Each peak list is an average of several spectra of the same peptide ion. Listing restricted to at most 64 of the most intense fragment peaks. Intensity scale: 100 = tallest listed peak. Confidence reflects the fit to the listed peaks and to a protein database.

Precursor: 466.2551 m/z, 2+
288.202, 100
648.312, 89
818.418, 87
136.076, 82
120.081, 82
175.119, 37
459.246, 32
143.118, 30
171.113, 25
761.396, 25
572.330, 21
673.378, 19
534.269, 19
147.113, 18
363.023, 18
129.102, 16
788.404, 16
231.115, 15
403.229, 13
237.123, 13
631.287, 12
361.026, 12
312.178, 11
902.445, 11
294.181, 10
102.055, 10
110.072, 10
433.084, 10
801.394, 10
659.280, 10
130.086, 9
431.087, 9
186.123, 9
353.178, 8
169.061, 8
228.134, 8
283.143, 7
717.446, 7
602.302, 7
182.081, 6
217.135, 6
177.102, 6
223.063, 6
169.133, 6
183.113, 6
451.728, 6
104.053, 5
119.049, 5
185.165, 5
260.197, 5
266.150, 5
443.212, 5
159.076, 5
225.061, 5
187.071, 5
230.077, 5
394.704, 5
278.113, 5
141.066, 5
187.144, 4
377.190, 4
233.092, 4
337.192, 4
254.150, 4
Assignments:
m/z 175.119: y1 +R
m/z 288.202: y2 +I
m/z 403.229: y3 +D
m/z 534.269: y4 +M
m/z 648.312: y5 +N
m/z 761.396: y6 +I
m/z 818.418: y7 +G
m/z 171.113: b2 +LG
m/z 631.287: y5-NH3
m/z 801.394: y7-NH3
m/z 143.118: a2
m/z 228.134: internal IN
m/z 104.053: imm M
Putative peptide: LGINMDIR
Estimated confidence: 0.99
Mods: none
Theoretical neutral mass: 930.4957 Da
Explained intensity: 43%
Bonds covered: 7 of 7
Species: Escherichia coli

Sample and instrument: The analysed material came from Escherichia coli. Fragmentation | HCD.